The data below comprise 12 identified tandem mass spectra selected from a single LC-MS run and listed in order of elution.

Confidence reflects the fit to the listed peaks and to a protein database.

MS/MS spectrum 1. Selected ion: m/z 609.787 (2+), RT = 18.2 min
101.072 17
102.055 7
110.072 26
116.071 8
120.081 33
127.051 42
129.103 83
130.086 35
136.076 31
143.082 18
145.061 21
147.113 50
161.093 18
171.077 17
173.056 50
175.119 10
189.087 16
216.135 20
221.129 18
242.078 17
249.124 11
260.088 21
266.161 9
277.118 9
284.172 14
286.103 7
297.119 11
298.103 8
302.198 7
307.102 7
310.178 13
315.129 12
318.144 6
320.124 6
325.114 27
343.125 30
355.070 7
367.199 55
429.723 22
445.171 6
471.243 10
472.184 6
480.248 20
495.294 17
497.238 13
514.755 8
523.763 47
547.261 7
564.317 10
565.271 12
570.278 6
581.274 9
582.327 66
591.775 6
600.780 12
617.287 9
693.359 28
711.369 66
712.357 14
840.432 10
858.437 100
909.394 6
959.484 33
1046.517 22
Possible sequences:
1. GDSTFESKGYK, high, 99%
Chemical formula: C53H79N13O20
Explained peaks:
147.11,y_1
310.18,y_2
367.20,y_3
495.29,y_4
582.33,y_5
711.37,y_6
858.44,y_7
429.72,y_7^2
959.48,y_8
480.25,y_8^2
1046.52,y_9
523.76,y_9^2
581.27,y_10^2
173.06,b_2
260.09,b_3
909.39,b_9
129.10,y_1-H2O
130.09,y_1-NH3
564.32,y_5-H2O
693.36,y_6-H2O
840.43,y_7-H2O
471.24,y_8-H2O^2
514.76,y_9-H2O^2
242.08,b_3-H2O
343.13,b_4-H2O
145.06,a_2
600.78,prec-H2O^2
161.09,internal ST-CO
171.08,internal ST-H2O
189.09,internal ST
216.14,internal SK
221.13,internal TF-CO
249.12,internal TF
277.12,internal FE
102.06,immonium E
120.08,immonium F
136.08,immonium Y

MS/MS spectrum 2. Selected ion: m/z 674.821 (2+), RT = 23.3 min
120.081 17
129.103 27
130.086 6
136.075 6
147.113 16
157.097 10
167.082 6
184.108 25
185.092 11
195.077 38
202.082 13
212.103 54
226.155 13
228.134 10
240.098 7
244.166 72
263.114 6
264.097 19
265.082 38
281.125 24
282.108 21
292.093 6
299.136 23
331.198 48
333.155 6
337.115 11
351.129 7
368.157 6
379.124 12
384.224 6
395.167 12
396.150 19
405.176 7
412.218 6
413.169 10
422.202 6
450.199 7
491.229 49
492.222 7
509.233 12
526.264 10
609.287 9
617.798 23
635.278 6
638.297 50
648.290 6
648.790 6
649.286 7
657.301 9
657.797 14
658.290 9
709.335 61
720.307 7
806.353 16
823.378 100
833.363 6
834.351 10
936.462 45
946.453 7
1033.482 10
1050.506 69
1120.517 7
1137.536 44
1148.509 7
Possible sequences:
1. NPSNLNAFC[Carbamidomethyl]SPK, high, 99%
Chemical formula: C57H89N17O19S
Explained peaks:
147.11,y_1
244.17,y_2
331.20,y_3
491.23,y_4
638.30,y_5
709.34,y_6
823.38,y_7
936.46,y_8
1050.51,y_9
1137.54,y_10
617.80,y_11^2
212.10,b_2
299.14,b_3
526.26,b_5
129.10,y_1-H2O
130.09,y_1-NH3
226.16,y_2-H2O
806.35,y_7-NH3
1033.48,y_9-NH3
1120.52,y_10-NH3
609.29,y_11-NH3^2
195.08,b_2-NH3
281.13,b_3-H2O
282.11,b_3-NH3
395.17,b_4-H2O
396.15,b_4-NH3
509.23,b_5-NH3
184.11,a_2
157.10,internal PS-CO
167.08,internal PS-H2O
185.09,internal PS
202.08,internal SN
228.13,internal NL
333.16,internal NAF
412.22,internal PSNL
120.08,immonium F

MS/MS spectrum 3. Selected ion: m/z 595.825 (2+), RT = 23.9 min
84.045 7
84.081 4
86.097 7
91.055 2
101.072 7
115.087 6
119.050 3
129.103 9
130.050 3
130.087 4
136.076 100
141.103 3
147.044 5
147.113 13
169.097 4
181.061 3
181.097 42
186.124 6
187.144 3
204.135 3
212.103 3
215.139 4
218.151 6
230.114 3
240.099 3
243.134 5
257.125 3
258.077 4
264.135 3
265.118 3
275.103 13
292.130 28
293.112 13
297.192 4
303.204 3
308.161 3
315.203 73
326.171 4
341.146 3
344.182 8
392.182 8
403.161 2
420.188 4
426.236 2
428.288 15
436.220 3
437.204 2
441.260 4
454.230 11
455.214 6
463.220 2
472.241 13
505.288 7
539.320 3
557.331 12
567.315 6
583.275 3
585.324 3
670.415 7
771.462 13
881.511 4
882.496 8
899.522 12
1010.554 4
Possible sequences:
1. YQQTIEIPAK, high, 99%
Chemical formula: C54H87N13O17
Explained peaks:
147.11,y_1
218.15,y_2
315.20,y_3
428.29,y_4
557.33,y_5
670.42,y_6
771.46,y_7
899.52,y_8
292.13,b_2
420.19,b_3
129.10,y_1-H2O
130.09,y_1-NH3
297.19,y_3-H2O
539.32,y_5-H2O
881.51,y_8-H2O
882.50,y_8-NH3
441.26,y_8-H2O^2
1010.55,y_9-NH3
505.29,y_9-H2O^2
275.10,b_2-NH3
403.16,b_3-NH3
264.14,a_2
141.10,internal PA-CO
169.10,internal PA
187.14,internal TI-CO
212.10,internal QT-H2O
215.14,internal TI
230.11,internal QT
243.13,internal IE
257.13,internal QQ
326.17,internal TIE-H2O
344.18,internal TIE
472.24,internal QTIE
84.05,immonium E-H2O
84.08,immonium K-NH3
86.10,immonium L/I
101.07,immonium Q
136.08,immonium Y

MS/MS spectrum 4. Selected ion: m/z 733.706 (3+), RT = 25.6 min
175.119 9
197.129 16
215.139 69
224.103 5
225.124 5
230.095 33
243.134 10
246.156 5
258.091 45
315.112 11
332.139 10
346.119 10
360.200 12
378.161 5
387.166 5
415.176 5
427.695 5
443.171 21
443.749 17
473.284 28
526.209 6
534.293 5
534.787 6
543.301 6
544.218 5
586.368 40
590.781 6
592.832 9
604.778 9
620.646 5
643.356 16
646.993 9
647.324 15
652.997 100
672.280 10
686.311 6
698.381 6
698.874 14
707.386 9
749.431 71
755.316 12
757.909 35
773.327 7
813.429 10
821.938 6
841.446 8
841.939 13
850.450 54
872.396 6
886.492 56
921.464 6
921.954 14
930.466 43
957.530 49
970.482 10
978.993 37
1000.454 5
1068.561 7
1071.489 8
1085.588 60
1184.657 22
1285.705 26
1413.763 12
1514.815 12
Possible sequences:
1. ELPC[Carbamidomethyl]GQTQTVQAHYILNAR, high, 99%
Chemical formula: C94H151N29O30S
Explained peaks:
175.12,y_1
246.16,y_2
360.20,y_3
473.28,y_4
586.37,y_5
749.43,y_6
886.49,y_7
443.75,y_7^2
957.53,y_8
1085.59,y_9
543.30,y_9^2
1184.66,y_10
592.83,y_10^2
1285.71,y_11
643.36,y_11^2
1413.76,y_12
707.39,y_12^2
1514.82,y_13
757.91,y_13^2
821.94,y_14^2
850.45,y_15^2
930.47,y_16^2
620.65,y_16^3
978.99,y_17^2
653.00,y_17^3
243.13,b_2
1068.56,y_9-NH3
534.79,y_9-NH3^2
698.38,y_12-H2O^2
698.87,y_12-NH3^2
813.43,y_14-NH3^2
841.45,y_15-H2O^2
841.94,y_15-NH3^2
921.46,y_16-H2O^2
921.95,y_16-NH3^2
970.48,y_17-NH3^2
225.12,b_2-H2O
215.14,a_2
230.10,internal PC[Carbamidomethyl]-CO
258.09,internal PC[Carbamidomethyl]
315.11,internal PC[Carbamidomethyl]G
346.12,internal C[Carbamidomethyl]GQ
443.17,internal PC[Carbamidomethyl]GQ
544.22,internal PC[Carbamidomethyl]GQT
672.28,internal PC[Carbamidomethyl]GQTQ

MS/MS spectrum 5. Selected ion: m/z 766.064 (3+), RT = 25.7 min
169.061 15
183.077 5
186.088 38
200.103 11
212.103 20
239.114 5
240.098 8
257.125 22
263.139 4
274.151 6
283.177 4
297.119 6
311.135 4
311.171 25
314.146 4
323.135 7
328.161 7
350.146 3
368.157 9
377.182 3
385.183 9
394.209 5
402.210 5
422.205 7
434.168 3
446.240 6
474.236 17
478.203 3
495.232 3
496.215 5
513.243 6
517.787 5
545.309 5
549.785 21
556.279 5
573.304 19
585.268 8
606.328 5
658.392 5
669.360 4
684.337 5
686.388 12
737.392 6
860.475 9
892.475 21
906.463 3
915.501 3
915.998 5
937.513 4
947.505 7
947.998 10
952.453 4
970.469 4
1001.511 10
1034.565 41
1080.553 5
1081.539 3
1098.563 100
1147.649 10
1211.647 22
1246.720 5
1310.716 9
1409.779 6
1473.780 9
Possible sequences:
1. GQAQQPNVYVLPPPRDEM[Oxidation]IK, fairly high, 90%
Chemical formula: C101H162N28O31S
Explained peaks:
1001.51,y_8
1098.56,y_9
549.79,y_9^2
1211.65,y_10
606.33,y_10^2
1310.72,y_11
1473.78,y_12
737.39,y_12^2
892.48,y_15^2
186.09,b_2
257.13,b_3
385.18,b_4
513.24,b_5
937.51,y_8-CH4SO
1034.57,y_9-CH4SO
1080.55,y_9-H2O
1081.54,y_9-NH3
517.79,y_9-CH4SO^2
1147.65,y_10-CH4SO
1246.72,y_11-CH4SO
1409.78,y_12-CH4SO
860.48,y_15-CH4SO^2
947.51,y_16-H2O^2
948.00,y_16-NH3^2
169.06,b_2-NH3
239.11,b_3-H2O
240.10,b_3-NH3
368.16,b_4-NH3
495.23,b_5-H2O
496.22,b_5-NH3
200.10,internal QA
212.10,internal PN
263.14,internal VY
311.17,internal PNV
328.16,internal QAQ
377.18,internal NVY
474.24,internal PNVY
573.30,internal PNVYV
686.39,internal PNVYVL

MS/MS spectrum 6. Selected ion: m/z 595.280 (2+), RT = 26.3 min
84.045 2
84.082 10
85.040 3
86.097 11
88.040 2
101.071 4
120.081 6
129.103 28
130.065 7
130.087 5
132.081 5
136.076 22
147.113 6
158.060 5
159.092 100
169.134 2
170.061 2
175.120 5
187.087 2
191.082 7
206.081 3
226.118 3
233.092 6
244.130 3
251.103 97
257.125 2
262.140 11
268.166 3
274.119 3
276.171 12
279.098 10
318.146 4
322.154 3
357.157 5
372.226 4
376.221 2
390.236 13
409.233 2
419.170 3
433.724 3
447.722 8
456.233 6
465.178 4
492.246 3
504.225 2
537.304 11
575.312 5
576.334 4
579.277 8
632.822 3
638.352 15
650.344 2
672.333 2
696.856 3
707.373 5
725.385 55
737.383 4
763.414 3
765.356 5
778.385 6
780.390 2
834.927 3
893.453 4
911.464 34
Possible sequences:
1. DYWSTFKDK, high, 99%
Chemical formula: C56H76N12O17
Explained peaks:
147.11,y_1
262.14,y_2
390.24,y_3
537.30,y_4
638.35,y_5
725.39,y_6
911.46,y_7
456.23,y_7^2
279.10,b_2
465.18,b_3
129.10,y_1-H2O
130.09,y_1-NH3
244.13,y_2-H2O
372.23,y_3-H2O
707.37,y_6-H2O
893.45,y_7-H2O
447.72,y_7-NH3^2
88.04,a_1
251.10,a_2
274.12,internal WS
276.17,internal FK
492.25,internal TFKD
84.08,immonium K-NH3
120.08,immonium F
136.08,immonium Y
159.09,immonium W

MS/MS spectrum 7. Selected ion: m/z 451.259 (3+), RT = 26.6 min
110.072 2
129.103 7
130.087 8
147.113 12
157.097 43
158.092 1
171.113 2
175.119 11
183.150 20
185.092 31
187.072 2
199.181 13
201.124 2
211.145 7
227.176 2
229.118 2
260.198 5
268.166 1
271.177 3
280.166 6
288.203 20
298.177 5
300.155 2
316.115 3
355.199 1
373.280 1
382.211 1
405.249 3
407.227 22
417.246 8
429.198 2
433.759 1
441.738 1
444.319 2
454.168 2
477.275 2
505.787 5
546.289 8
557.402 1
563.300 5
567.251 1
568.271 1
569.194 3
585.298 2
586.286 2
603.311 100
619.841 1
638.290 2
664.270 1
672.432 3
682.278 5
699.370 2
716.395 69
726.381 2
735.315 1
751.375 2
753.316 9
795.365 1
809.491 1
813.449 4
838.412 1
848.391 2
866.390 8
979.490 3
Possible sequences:
1. ILDGSGHDIALIK, fairly high, 90%
Chemical formula: C60H102N16O19
Explained peaks:
147.11,y_1
260.20,y_2
373.28,y_3
444.32,y_4
557.40,y_5
672.43,y_6
809.49,y_7
405.25,y_7^2
433.76,y_8^2
477.28,y_9^2
505.79,y_10^2
563.30,y_11^2
619.84,y_12^2
227.18,b_2
795.37,b_8
979.49,b_10
129.10,y_1-H2O
130.09,y_1-NH3
199.18,a_2
110.07,immonium H

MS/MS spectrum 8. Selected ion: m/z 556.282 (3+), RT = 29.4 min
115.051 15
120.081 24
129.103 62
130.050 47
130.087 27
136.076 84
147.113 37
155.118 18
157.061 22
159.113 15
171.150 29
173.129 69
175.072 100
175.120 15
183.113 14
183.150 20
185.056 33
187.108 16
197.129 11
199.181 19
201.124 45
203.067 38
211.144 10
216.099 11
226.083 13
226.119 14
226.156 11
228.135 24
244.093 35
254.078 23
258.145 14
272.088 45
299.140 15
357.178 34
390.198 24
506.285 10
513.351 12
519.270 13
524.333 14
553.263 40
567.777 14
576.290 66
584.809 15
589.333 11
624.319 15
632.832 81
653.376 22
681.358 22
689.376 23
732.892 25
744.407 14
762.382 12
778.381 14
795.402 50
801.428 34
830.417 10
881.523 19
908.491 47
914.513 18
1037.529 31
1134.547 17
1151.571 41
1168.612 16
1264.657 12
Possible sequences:
1. DSSLLNELNKYNEK, high, 99%
Chemical formula: C71H115N19O27
Explained peaks:
147.11,y_1
390.20,y_3
553.26,y_4
681.36,y_5
795.40,y_6
908.49,y_7
1037.53,y_8
519.27,y_8^2
1151.57,y_9
576.29,y_9^2
1264.66,y_10
632.83,y_10^2
689.38,y_11^2
732.89,y_12^2
203.07,b_2
129.10,y_1-H2O
130.09,y_1-NH3
258.15,y_2-H2O
778.38,y_6-NH3
1134.55,y_9-NH3
567.78,y_9-NH3^2
624.32,y_10-NH3^2
185.06,b_2-H2O
272.09,b_3-H2O
175.07,a_2
173.13,internal SL-CO
183.11,internal SL-H2O
201.12,internal SL
216.10,internal NE-CO
226.08,internal NE-H2O
228.14,internal LN
244.09,internal NE
357.18,internal LNE
136.08,immonium Y

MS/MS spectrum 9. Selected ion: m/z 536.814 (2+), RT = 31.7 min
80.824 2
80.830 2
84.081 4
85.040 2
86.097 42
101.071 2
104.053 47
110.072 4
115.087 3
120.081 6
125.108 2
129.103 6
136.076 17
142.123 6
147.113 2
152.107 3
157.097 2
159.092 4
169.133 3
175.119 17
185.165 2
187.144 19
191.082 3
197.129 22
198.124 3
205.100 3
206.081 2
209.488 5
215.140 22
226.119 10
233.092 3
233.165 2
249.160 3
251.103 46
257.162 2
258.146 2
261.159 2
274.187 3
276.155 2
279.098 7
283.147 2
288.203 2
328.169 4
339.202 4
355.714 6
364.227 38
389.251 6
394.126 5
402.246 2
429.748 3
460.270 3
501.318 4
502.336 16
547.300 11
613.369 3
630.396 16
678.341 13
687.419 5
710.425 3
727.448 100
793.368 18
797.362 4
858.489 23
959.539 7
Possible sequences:
1. LTMPQLTLR, high, 99%
Chemical formula: C47H85N13O13S
Explained peaks:
175.12,y_1
288.20,y_2
389.25,y_3
502.34,y_4
630.40,y_5
727.45,y_6
364.23,y_6^2
858.49,y_7
429.75,y_7^2
959.54,y_8
215.14,b_2
613.37,y_5-NH3
710.43,y_6-NH3
355.71,y_6-NH3^2
197.13,b_2-H2O
328.17,b_3-H2O
187.14,a_2
198.12,internal PQ-CO
226.12,internal PQ
339.20,internal PQL
86.10,immonium L/I
101.07,immonium Q
104.05,immonium M

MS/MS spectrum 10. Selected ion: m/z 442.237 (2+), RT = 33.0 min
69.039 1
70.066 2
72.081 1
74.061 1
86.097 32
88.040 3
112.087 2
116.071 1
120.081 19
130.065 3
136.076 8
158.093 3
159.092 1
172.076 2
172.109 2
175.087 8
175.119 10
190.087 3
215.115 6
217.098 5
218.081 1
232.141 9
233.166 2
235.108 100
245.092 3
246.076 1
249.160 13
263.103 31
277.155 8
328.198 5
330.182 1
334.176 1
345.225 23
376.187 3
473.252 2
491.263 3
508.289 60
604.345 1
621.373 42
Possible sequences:
1. DFLYIGR, high, 98%
Chemical formula: C42H62N10O11
Explained peaks:
175.12,y_1
232.14,y_2
345.23,y_3
508.29,y_4
621.37,y_5
263.10,b_2
376.19,b_3
158.09,y_1-NH3
215.12,y_2-NH3
328.20,y_3-NH3
491.26,y_4-NH3
604.35,y_5-NH3
245.09,b_2-H2O
88.04,a_1
235.11,a_2
249.16,internal LY-CO
277.16,internal LY
334.18,internal YIG
86.10,immonium L/I
112.09,immonium R-NH3
120.08,immonium F
136.08,immonium Y

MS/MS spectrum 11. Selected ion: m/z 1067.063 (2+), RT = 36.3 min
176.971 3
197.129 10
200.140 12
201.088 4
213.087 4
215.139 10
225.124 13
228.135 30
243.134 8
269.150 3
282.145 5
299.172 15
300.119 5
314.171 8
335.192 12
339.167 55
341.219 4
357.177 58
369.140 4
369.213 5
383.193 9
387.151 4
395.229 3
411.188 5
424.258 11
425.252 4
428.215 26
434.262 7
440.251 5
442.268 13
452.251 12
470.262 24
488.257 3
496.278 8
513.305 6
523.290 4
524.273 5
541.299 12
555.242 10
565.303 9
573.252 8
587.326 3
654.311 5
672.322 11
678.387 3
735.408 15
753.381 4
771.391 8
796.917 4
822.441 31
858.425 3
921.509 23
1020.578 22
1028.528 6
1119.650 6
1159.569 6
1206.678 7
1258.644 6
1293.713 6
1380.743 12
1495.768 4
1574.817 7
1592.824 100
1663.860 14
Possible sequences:
1. EINLAPDSSSVVVSGLMVSTK, high, 99%
Chemical formula: C91H157N23O33S
Explained peaks:
335.19,y_3
434.26,y_4
565.30,y_5
678.39,y_6
735.41,y_7
822.44,y_8
921.51,y_9
1020.58,y_10
1119.65,y_11
1206.68,y_12
1293.71,y_13
1380.74,y_14
1495.77,y_15
1592.82,y_16
796.92,y_16^2
1663.86,y_17
243.13,b_2
357.18,b_3
470.26,b_4
541.30,b_5
753.38,b_7
1574.82,y_16-H2O
225.12,b_2-H2O
339.17,b_3-H2O
452.25,b_4-H2O
523.29,b_5-H2O
524.27,b_5-NH3
215.14,a_2
442.27,a_4
513.31,a_5
200.14,internal IN-CO
213.09,internal PD
228.14,internal IN
299.17,internal NLA
300.12,internal PDS
341.22,internal INL
387.15,internal PDSS
573.25,internal PDSSSV

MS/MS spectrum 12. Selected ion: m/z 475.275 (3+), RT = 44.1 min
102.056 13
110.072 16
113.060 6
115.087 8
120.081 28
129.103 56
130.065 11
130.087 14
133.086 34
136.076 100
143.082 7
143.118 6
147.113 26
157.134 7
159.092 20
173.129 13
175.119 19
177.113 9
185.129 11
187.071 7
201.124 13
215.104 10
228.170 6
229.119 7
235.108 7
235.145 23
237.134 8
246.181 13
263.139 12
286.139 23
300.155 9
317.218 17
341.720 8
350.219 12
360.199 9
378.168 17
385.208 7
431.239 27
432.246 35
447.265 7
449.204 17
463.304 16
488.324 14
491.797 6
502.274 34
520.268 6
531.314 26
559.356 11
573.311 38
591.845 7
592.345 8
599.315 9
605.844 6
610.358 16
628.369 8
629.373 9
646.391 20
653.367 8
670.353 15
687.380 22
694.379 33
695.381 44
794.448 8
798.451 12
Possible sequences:
1. HVILWESASLLR, fairly high, 90%
Chemical formula: C66H106N18O17
Explained peaks:
175.12,y_1
488.32,y_4
559.36,y_5
646.39,y_6
237.13,b_2
350.22,b_3
463.30,b_4
102.06,immonium E
110.07,immonium H
159.09,immonium W
Probable second peptide in the scan: VKDLATVYVDAVK, charge 3, m/z 474.27; its peaks: y_1 147.11, b_2 228.17, y_2 246.18, y_3 317.22, y_4 432.25, y_5 531.31, b_6 628.37, y_6 694.38

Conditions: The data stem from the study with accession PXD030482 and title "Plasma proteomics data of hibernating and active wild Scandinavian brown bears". The biological material was derived from Ursus arctos arctos. EDTA plasma denatured with deoxycholate, reduced, alkylated, 50K MWCO filtration, permeate trypsin digested, StageTip desalted; nanoLC (C18, 60 min gradient) Q Exactive HF, data-dependent top-20 HCD, positive mode. Sample details: material: blood plasma (EDTA); extract: 50K MWCO filter permeate. Proteins were subjected to digestion with trypsin. Acquisition details: instrument Q Exactive HF, fragmentation HCD.